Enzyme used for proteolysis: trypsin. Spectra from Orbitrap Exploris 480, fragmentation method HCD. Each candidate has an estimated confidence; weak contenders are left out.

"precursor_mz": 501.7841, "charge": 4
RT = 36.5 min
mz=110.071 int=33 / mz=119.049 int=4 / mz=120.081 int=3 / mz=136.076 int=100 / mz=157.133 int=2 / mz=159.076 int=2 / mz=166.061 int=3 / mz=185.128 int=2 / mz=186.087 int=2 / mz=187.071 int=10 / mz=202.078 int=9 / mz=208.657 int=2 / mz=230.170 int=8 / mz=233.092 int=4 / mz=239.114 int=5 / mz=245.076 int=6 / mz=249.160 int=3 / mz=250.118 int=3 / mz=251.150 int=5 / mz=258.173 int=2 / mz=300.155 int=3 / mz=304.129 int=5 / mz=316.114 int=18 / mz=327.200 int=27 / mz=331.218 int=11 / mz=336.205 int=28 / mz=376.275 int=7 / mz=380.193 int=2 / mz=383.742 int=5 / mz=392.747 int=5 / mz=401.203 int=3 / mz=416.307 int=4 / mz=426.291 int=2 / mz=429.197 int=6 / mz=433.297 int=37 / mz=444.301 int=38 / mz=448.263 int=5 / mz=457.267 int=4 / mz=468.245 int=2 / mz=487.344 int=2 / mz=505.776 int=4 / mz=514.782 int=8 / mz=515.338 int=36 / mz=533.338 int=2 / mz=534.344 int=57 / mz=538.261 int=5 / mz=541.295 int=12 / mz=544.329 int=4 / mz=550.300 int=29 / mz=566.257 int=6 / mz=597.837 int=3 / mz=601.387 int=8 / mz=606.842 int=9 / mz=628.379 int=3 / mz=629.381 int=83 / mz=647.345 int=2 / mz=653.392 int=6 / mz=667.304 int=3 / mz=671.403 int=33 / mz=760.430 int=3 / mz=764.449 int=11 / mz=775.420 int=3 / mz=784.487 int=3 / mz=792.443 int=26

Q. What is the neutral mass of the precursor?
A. By the relation M = (m/z − 1.00728) × 4, M is 2003.107 Da.

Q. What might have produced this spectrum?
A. [TMT6plex]-TIANYLADEIHTGK[TMT6plex] (confidence 0.99)

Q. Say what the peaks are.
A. 376.275 is y1 | 433.297 is y2 | 534.344 is y3 | 671.403 is y4 | 336.205 is y4²⁺ | 784.487 is y5 | 392.747 is y5²⁺ | 457.267 is y6²⁺ | 514.782 is y7²⁺ | 550.300 is y8²⁺ | 606.842 is y9²⁺ | 331.218 is b1 | 444.301 is b2 | 515.338 is b3 | 629.381 is b4 | 792.443 is b5 | 653.392 is y4-H2O | 327.200 is y4-H2O²⁺ | 383.742 is y5-H2O²⁺ | 448.263 is y6-H2O²⁺ | 505.776 is y7-H2O²⁺ | 541.295 is y8-H2O²⁺ | 597.837 is y9-H2O²⁺ | 426.291 is b2-H2O | 775.420 is b5-NH3 | 416.307 is a2 | 487.344 is a3 | 601.387 is a4 | 764.449 is a5 | 157.133 is internal IA-CO | 159.076 is internal TG | 185.128 is internal IA | 186.087 is internal AN | 187.071 is internal AD | 239.114 is internal HT | 245.076 is internal DE | 251.150 is internal IH | 300.155 is internal LAD | 316.114 is internal ADE | 380.193 is internal EIH | 429.197 is internal LADE | 110.071 is imm(H) | 136.076 is imm(Y) | 230.170 is tag ion